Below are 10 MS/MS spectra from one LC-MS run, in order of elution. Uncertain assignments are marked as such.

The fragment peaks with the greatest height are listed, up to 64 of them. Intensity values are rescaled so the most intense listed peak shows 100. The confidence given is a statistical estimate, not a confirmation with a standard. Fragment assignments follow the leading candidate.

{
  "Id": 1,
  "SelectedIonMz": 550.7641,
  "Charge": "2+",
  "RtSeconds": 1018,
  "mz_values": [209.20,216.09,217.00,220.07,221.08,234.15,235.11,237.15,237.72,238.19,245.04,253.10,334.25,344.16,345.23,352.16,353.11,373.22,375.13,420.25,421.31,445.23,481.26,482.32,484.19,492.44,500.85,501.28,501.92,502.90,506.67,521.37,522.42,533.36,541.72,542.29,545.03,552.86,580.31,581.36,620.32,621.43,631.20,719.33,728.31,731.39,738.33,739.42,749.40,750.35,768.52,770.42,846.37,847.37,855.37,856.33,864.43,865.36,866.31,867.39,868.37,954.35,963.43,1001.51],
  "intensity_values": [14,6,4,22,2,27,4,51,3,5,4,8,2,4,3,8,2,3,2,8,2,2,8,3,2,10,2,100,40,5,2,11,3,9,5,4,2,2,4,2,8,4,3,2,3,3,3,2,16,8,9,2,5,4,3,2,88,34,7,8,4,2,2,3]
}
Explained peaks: 234.15 = y(2)+ +SK; 420.25 = y(4)+ +GE; 521.37 = y(5)+ +T; 620.32 = y(6)+ +V; 749.40 = y(7)+ +E; 864.43 = y(8)+ +D; 1001.51 = y(9)+ +H; 501.28 = y(9)++; 237.15 = b(2)+ +VH; 352.16 = b(3)+ +D; 481.26 = b(4)+ +E; 580.31 = b(5)+ +V; 738.33 = b(7)+ +TG; 867.39 = b(8)+ +E; 954.35 = b(9)+ +S; 216.09 = y(2)-H2O+; 731.39 = y(7)-H2O+; 846.37 = y(8)-H2O+; 492.44 = y(9)-H2O++; 334.25 = b(3)-H2O+; 209.20 = a(2)+; 353.11 = b(3)+ isotope; 421.31 = y(4)+ isotope; 482.32 = b(4)+ isotope; 522.42 = y(5)+ isotope; 581.36 = b(5)+ isotope; 621.43 = y(6)+ isotope; 750.35 = y(7)+ isotope; 865.36 = y(8)+ isotope; 868.37 = b(8)+ isotope
Peptide candidates:
- VHDEVTGESK, 99%
Modified residues: none; Elemental formula: C45H73N13O19; Calculated mass: 1099.5146 Da; Mass error: -0.8 ppm; Share of listed intensity explained: 72%; Backbone bonds with an ion: 9 of 9; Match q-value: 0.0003; Order not fixed by the main ion series: none

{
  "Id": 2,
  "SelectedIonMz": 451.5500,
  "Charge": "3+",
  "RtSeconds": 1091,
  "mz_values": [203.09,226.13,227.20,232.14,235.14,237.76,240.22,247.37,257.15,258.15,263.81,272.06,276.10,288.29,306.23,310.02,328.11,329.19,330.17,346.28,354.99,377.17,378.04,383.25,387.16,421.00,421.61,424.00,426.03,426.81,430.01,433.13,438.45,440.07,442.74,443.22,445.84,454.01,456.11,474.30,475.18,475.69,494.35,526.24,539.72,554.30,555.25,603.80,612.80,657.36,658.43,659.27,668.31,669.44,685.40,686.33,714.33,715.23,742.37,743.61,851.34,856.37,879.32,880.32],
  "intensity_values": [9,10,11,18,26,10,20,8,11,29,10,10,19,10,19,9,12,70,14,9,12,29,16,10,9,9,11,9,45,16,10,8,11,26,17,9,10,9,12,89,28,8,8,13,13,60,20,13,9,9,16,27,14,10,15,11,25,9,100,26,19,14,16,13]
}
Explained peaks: 276.10 = y(2)+ +EK; 377.17 = y(3)+ +T; 474.30 = y(4)+ +P; 668.31 = y(6)+ +GH; 856.37 = y(8)+ +GM; 329.19 = b(3)+ +GRD; 426.03 = b(4)+ +P; 554.30 = b(6)+ +AG; 685.40 = b(7)+ +M; 742.37 = b(8)+ +G; 879.32 = b(9)+ +H; 603.80 = b(12)++ +PTE; 445.84 = precursor-H2O+++; 475.18 = y(4)+ isotope; 555.25 = b(6)+ isotope
Peptide candidates:
- GRDPAGMGHPTEK, 99%
Modified residues: none; Elemental formula: C55H89N19O19S; Calculated mass: 1351.6303 Da; Mass error: -1.6 ppm; Share of listed intensity explained: 45%; Backbone bonds with an ion: 10 of 12; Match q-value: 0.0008; Order not fixed by the main ion series: G1-D3

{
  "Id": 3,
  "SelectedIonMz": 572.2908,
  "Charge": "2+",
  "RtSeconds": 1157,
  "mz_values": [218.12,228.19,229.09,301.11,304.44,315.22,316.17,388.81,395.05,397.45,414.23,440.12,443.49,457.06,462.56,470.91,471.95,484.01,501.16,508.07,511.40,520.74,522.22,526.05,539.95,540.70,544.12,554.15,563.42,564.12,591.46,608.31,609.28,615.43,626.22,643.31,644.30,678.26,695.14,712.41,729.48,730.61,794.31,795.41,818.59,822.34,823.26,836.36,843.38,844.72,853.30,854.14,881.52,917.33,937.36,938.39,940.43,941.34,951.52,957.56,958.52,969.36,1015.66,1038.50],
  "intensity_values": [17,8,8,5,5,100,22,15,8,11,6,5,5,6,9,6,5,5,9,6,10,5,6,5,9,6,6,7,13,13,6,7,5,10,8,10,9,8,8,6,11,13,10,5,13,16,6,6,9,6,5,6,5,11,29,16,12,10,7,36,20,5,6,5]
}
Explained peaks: 218.12 = y(2)+ +AK; 315.22 = y(3)+ +P; 414.23 = y(4)+ +V; 501.16 = y(5)+ +S; 615.43 = y(6)+ +N; 729.48 = y(7)+ +N; 843.38 = y(8)+ +N; 957.56 = y(9)+ +N; 301.11 = b(3)+ +SVN; 643.31 = b(6)+ +NNN; 940.43 = y(9)-NH3+; 1038.50 = y(10)-H2O+; 511.40 = b(5)-H2O+; 626.22 = b(6)-NH3+; 563.42 = precursor-H2O++; 564.12 = precursor-NH3++; 958.52 = y(9)+ isotope
Peptide candidates:
- SVNNNNSVPAK, 99%
Modified residues: none; Elemental formula: C46H78N16O18; Calculated mass: 1142.5680 Da; Mass error: -0.8 ppm; Share of listed intensity explained: 43%; Backbone bonds with an ion: 8 of 10; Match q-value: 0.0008; Order not fixed by the main ion series: S1-V2, A10-K11

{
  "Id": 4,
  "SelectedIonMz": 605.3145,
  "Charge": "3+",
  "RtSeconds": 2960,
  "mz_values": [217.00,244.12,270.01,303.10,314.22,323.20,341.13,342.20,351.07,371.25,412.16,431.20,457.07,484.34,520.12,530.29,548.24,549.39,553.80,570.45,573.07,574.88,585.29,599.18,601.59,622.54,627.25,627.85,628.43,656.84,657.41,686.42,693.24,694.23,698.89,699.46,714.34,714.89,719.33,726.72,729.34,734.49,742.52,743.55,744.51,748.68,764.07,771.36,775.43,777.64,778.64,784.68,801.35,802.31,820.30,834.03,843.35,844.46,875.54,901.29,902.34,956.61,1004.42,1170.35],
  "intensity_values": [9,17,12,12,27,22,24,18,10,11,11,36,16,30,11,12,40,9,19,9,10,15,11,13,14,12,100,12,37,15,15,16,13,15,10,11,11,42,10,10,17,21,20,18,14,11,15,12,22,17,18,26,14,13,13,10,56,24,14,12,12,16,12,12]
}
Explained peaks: 303.10 = y(2)+ +QR; 431.20 = y(3)+ +Q; 530.29 = y(4)+ +V; 627.25 = y(5)+ +P; 314.22 = y(5)++; 742.52 = y(6)+ +D; 843.35 = y(7)+ +T; 956.61 = y(8)+ +I; 656.84 = y(11)++ +IDK; 714.34 = y(12)++ +D; 764.07 = y(13)++ +V; 820.30 = b(15)++; 270.01 = b(3)-H2O+; 844.46 = y(7)+ isotope
Peptide candidates:
- EGTVDIDKITDPVQQR, 99%
Modified residues: none; Elemental formula: C76H128N22O29; Calculated mass: 1812.9218 Da; Mass error: -0.0 ppm; Share of listed intensity explained: 31%; Backbone bonds with an ion: 11 of 15; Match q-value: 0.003; Order not fixed by the main ion series: E1-T3, I6-K8

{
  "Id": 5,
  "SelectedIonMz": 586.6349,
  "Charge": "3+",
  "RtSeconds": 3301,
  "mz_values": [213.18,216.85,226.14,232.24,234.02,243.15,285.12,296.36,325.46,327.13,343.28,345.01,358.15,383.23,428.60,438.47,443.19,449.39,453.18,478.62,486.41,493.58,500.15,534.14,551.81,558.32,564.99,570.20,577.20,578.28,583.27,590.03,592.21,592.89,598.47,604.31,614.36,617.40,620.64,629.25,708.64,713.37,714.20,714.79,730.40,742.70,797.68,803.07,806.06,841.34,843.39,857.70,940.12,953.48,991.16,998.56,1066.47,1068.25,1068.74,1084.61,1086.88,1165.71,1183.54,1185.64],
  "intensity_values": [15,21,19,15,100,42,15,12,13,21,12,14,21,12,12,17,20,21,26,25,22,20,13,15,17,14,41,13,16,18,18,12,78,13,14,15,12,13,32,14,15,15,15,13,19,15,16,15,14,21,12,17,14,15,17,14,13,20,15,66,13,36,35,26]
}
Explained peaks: no ion series assigned
Peptide candidates: not identified

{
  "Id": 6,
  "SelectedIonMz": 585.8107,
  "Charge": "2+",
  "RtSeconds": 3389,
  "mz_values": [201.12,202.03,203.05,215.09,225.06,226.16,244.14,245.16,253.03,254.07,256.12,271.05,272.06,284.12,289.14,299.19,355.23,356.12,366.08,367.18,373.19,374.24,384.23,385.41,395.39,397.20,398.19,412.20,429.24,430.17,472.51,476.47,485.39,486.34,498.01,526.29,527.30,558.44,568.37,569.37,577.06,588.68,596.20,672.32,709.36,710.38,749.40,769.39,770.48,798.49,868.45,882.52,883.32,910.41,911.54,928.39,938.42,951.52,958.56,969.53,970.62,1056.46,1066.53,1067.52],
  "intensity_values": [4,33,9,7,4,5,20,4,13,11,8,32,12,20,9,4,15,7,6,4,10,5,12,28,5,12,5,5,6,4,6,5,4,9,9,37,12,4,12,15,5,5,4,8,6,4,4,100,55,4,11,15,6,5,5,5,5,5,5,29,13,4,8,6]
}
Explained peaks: 244.14 = y(2)+ +PK; 373.19 = y(3)+ +E; 486.34 = y(4)+ +I; 672.32 = y(5)+ +W; 769.39 = y(6)+ +P; 385.41 = y(6)++; 882.52 = y(7)+ +L; 969.53 = y(8)+ +S; 485.39 = y(8)++; 1056.46 = y(9)+ +S; 202.03 = b(2)+ +NS; 289.14 = b(3)+ +S; 798.49 = b(7)+; 226.16 = y(2)-H2O+; 355.23 = y(3)-H2O+; 951.52 = y(8)-H2O+; 271.05 = b(3)-H2O+; 384.23 = b(4)-H2O+; 910.41 = b(8)-NH3+; 770.48 = y(6)+ isotope; 883.32 = y(7)+ isotope; 970.62 = y(8)+ isotope
Peptide candidates:
- NSSLPWIEPK, 99%
Modified residues: none; Elemental formula: C54H83N13O16; Calculated mass: 1169.6081 Da; Mass error: -1.0 ppm; Share of listed intensity explained: 57%; Backbone bonds with an ion: 8 of 9; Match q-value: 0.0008; Order not fixed by the main ion series: P9-K10

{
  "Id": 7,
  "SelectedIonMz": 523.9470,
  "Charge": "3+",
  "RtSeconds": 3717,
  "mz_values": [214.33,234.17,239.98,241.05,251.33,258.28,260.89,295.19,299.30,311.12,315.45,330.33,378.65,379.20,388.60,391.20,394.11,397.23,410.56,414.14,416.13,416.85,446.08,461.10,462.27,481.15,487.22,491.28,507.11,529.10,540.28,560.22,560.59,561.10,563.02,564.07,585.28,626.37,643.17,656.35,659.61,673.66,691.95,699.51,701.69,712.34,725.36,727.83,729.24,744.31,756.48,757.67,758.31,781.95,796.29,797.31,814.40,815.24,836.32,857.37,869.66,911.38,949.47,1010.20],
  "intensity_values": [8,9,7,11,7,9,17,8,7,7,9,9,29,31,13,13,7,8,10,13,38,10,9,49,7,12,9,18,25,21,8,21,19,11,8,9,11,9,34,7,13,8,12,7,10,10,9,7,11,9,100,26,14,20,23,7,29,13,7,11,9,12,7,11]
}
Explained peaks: 234.17 = y(2)+ +SK; 461.10 = y(5)+ +GGI; 560.22 = y(6)+ +V; 756.48 = y(8)+ +PV; 379.20 = y(8)++; 869.66 = y(9)+ +L; 585.28 = y(11)++ +YH; 643.17 = y(12)++ +D; 699.51 = y(13)++ +L; 727.83 = y(14)++ +G; 564.07 = b(5)+; 814.40 = b(7)+ +HL; 911.38 = b(8)+ +P; 712.34 = b(14)++; 462.27 = y(5)+ isotope; 757.67 = y(8)+ isotope; 815.24 = b(7)+ isotope
Peptide candidates:
- N[+0.9840]GLDYHLPVVGGISK, 98%
Modified residues: deamidation on N1; Elemental formula: C71H112N18O22; Calculated mass: 1568.8199 Da; Mass error: -0.4 ppm; Share of listed intensity explained: 40%; Backbone bonds with an ion: 12 of 14; Order not fixed by the main ion series: G11-I13

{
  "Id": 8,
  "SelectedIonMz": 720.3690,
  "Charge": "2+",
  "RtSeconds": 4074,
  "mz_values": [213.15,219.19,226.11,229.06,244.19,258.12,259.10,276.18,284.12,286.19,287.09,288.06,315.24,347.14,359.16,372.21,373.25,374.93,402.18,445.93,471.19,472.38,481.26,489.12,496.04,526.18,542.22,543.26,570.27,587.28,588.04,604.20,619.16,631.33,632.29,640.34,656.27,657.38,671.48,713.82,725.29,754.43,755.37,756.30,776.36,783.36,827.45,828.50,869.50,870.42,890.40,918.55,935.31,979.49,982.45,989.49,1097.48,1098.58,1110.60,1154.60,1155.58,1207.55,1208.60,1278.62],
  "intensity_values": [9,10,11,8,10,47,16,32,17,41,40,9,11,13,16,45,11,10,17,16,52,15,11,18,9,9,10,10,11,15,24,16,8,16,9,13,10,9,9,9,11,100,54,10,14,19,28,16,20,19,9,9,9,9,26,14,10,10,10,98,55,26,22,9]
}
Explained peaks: 315.24 = y(3)+ +PAK; 372.21 = y(4)+ +G; 471.19 = y(5)+ +V; 657.38 = y(6)+ +W; 754.43 = y(7)+ +P; 869.50 = y(8)+ +D; 982.45 = y(9)+ +L; 1097.48 = y(10)+ +D; 1154.60 = y(11)+ +G; 286.19 = b(2)+ +VW; 783.36 = b(7)+; 640.34 = y(6)-NH3+; 258.12 = a(2)+; 373.25 = y(4)+ isotope; 472.38 = y(5)+ isotope; 755.37 = y(7)+ isotope; 1155.58 = y(11)+ isotope
Peptide candidates:
- VWGDLDPWVGPAK, 99%
Modified residues: none; Elemental formula: C69H98N16O18; Calculated mass: 1438.7245 Da; Mass error: -0.7 ppm; Share of listed intensity explained: 49%; Backbone bonds with an ion: 9 of 12; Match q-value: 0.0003; Order not fixed by the main ion series: V1-W2, P11-K13

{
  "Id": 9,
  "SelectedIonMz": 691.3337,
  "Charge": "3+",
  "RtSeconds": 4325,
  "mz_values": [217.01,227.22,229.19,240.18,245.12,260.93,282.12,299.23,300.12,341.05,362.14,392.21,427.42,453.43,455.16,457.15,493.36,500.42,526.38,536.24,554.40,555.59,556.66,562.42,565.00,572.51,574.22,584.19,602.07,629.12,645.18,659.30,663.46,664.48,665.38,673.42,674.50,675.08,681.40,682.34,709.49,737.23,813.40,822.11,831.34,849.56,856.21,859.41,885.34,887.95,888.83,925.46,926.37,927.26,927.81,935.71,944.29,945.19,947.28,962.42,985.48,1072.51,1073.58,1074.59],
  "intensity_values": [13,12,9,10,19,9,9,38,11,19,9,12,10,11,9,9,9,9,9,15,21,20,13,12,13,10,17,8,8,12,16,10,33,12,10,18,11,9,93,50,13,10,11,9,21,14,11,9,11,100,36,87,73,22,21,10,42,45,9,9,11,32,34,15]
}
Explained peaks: 584.19 = y(4)+; 681.40 = y(5)+ +P; 925.46 = y(7)+ +PF; 1072.51 = y(8)+ +F; 944.29 = y(16)++; 299.23 = b(3)+ +NAI; 574.22 = b(11)++; 282.12 = b(3)-NH3+; 682.34 = y(5)+ isotope
Peptide candidates:
- NAIGGQDTDKFPFPFFDR, 75%

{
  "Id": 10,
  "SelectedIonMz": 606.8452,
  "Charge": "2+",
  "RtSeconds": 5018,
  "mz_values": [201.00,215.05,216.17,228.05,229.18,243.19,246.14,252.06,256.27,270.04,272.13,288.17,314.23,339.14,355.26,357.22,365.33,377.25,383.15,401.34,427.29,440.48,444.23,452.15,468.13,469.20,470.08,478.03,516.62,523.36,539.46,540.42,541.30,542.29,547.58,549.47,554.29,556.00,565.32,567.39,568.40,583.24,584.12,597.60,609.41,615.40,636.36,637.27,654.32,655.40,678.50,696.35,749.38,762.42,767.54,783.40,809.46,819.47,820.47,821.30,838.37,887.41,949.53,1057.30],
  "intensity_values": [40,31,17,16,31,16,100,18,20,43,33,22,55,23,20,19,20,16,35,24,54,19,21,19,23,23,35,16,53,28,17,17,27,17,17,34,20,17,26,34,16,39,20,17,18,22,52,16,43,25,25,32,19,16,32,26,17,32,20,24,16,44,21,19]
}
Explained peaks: 246.14 = y(2)+ +LN; 272.13 = b(3)+ +ALS; 541.30 = b(6)+ +PAT; 654.32 = b(7)+ +L; 767.54 = b(8)+ +L; 838.37 = b(9)+ +A; 228.05 = y(2)-H2O+; 357.22 = y(3)-H2O+; 523.36 = b(6)-H2O+; 636.36 = b(7)-H2O+; 749.38 = b(8)-H2O+; 949.53 = b(10)-H2O+; 637.27 = b(7)-H2O+ isotope
Peptide candidates:
- ALSPATLLAELN, 99%
Modified residues: none; Elemental formula: C54H93N13O18; Calculated mass: 1211.6762 Da; Mass error: -0.3 ppm; Share of listed intensity explained: 24%; Backbone bonds with an ion: 6 of 11; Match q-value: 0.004; Order not fixed by the main ion series: A1-S3, P4-T6, L11-N12

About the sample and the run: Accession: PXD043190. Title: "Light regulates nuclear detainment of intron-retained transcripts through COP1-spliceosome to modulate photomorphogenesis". The sample material stems from Arabidopsis thaliana. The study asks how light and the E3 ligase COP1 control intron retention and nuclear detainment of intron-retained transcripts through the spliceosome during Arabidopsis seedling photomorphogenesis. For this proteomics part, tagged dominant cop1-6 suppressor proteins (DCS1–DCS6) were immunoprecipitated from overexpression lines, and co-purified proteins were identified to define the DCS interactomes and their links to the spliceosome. Conditions of this sample: genotype: DCS5 overexpression (YFP tag); treatment: immunoprecipitation bait DCS5 (YFP tag). The digest was prepared with trypsin. The spectra come from Orbitrap Fusion, and fragmentation was by HCD. Fragments were measured at unit resolution, so match them within 0.5 m/z.